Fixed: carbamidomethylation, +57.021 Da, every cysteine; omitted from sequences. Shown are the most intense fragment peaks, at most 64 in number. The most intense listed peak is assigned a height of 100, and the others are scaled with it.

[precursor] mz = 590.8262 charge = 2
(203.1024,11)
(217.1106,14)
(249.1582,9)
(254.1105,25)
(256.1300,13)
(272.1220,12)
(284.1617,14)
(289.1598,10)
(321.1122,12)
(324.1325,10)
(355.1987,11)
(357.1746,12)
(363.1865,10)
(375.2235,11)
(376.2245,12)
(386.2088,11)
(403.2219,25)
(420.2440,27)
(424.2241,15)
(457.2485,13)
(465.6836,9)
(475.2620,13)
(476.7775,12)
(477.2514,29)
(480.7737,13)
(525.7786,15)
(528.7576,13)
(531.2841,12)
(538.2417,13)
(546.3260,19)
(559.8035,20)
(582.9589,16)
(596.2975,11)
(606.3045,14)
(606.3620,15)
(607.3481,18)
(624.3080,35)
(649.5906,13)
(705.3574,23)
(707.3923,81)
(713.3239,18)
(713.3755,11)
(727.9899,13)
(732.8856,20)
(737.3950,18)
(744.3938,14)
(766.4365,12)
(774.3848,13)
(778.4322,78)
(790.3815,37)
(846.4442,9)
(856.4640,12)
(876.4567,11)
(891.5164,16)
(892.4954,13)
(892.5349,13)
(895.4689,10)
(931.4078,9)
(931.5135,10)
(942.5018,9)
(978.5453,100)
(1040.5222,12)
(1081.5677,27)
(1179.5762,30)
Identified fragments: 420.2440 (y4), 707.3923 (y7), 778.4322 (y8), 891.5164 (y9), 978.5453 (y10), 203.1024 (b2), 403.2219 (b4), 480.7737 (y10-H2O^2), 272.1220 (b3-H2O), 375.2235 (a4)
Likeliest peptide: TTSLATSVTATK
Posterior probability: 0.90
Mods: none | Monoisotopic mass: 1179.6347 Da | Intensity explained: 32% | Bonds covered: 5 of 11 | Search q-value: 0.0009 | Protein: Serine/threonine-protein phosphatase 4 regulatory subunit 3B (Ppp4r3b, Q922R5) | Species: Mus musculus

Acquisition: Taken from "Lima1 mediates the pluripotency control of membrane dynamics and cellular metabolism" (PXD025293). Species sampled: Mus musculus. The sample: treatment: proximity-dependent biotinylation of Lima1 interactors; extract: anti-biotin antibody enrichment of biotinylated peptides. The protein sample was treated with trypsin for digestion. Acquired on timsTOF Pro. Processing: isotope clusters collapsed and converted to charge 1; other peaks left as measured.